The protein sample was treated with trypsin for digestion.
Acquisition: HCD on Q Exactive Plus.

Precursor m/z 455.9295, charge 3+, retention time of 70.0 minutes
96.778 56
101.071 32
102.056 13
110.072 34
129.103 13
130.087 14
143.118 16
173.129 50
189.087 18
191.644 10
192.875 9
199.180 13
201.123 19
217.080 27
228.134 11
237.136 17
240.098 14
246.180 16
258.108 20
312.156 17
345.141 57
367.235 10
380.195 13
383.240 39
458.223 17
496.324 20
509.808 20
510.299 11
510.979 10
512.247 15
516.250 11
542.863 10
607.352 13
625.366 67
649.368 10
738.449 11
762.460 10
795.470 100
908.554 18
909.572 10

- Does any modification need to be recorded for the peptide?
  No.

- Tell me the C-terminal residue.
  K, lysine.

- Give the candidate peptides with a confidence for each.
  1. LSEQLGIELHVK | 0.99

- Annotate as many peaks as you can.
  [(795.470, "y7+"), (625.366, "y5+"), (345.141, "internal-SEQ"), (173.129, "a2+"), (383.240, "y3+"), (110.072, "immonium H"), (101.071, "immonium Q"), (217.080, "internal-SE"), (509.808, "y9-H2O++"), (496.324, "y4+"), (258.108, "internal-EQ"), (201.123, "b2+"), (908.554, "y8+"), (189.087, "internal-SE-CO"), (458.223, "b4+"), (237.136, "internal-HV"), (312.156, "b3-H2O+"), (246.180, "y2+"), (240.098, "internal-EQ-H2O"), (130.087, "y1-NH3+"), (102.056, "immonium E"), (380.195, "internal-ELH"), (607.352, "y5-H2O+"), (129.103, "y1-H2O+"), (738.449, "y6+"), (510.299, "y9-NH3++")]

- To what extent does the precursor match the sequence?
  The calculated m/z comes out at 455.9294, for an error of +0.2 ppm.

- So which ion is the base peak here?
  The m/z 795.470 peak is y7+, meaning the last 7 residues (GIELHVK), charge 1+.

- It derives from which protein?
  Threonine synthase (thrC, P04990, Bacillus subtilis), residues 37 to 48.